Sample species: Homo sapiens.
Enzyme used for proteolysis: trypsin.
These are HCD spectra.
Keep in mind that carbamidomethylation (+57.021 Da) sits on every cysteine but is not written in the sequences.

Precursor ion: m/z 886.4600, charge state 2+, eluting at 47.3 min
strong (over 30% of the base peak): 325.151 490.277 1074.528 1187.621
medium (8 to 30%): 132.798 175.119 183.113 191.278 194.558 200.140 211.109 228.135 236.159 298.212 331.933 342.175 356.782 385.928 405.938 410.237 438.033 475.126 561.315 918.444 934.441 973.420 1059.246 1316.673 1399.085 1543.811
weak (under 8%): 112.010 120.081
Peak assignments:
175.119	y1
490.277	y4
561.315	y5
918.444	y8
1074.528	y10
1187.621	y11
1316.673	y12
228.135	b2
342.175	b3
211.109	b2-NH3
325.151	b3-NH3
200.140	a2
120.081	immonium F
ID: QVNLEIGVNNEAPFAR with an M+1 precursor (confidence 0.90)
Formula: C77H123N23O25
Calculated monoisotopic mass: 1769.9060 Da
Explained intensity: 61%
From protein: Desmocollin-3 (DSC3, Q14574)
Location: 430-445
Species: Homo sapiens
Measured neutral mass: 1770.905 Da (M+1 peak)